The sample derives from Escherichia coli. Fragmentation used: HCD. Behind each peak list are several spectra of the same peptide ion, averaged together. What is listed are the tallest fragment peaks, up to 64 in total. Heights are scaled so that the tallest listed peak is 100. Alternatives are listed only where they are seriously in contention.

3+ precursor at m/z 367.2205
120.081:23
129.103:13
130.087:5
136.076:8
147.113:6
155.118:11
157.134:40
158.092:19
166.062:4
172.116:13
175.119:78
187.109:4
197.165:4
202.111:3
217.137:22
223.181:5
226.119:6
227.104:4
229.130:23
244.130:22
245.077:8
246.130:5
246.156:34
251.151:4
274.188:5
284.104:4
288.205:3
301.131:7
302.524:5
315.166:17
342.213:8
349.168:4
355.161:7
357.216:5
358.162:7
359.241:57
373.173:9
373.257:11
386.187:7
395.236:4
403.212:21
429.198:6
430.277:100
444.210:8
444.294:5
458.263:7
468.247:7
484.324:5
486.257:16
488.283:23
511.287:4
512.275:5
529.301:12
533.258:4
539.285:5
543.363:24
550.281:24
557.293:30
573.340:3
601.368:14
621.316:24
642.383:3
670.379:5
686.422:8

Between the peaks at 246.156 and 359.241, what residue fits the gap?
Between the peaks lies a gap of 113.085, matching leucine or isoleucine (L/I), for which the residue mass is 113.084.

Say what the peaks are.
| m/z | ion |
|---|---|
| 158.092 | y1-NH3 |
| 175.119 | y1 |
| 226.119 | b2-H2O |
| 227.104 | b2-NH3 |
| 229.130 | y2-NH3 |
| 244.130 | b2 |
| 245.077 | DE internal |
| 246.156 | y2 |
| 342.213 | y3-NH3 |
| 355.161 | b3-H2O |
| 358.162 | DEL internal |
| 359.241 | y3 |
| 373.173 | b3 |
| 429.198 | DELA internal |
| 430.277 | y4 |
| 458.263 | a4 |
| 468.247 | b4-H2O |
| 486.257 | b4 |
| 529.301 | a5 |
| 539.285 | b5-H2O |
| 543.363 | y5 |
| 557.293 | b5 |
| 642.383 | a6 |
| 670.379 | b6 |

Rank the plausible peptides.
#1 KDELALALAR | 99%

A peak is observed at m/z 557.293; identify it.
At m/z 557.293 the ion is b5, which denotes the first 5 residues (KDELA), charge 1+.

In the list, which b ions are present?
b2, b3, b4, b5 and b6.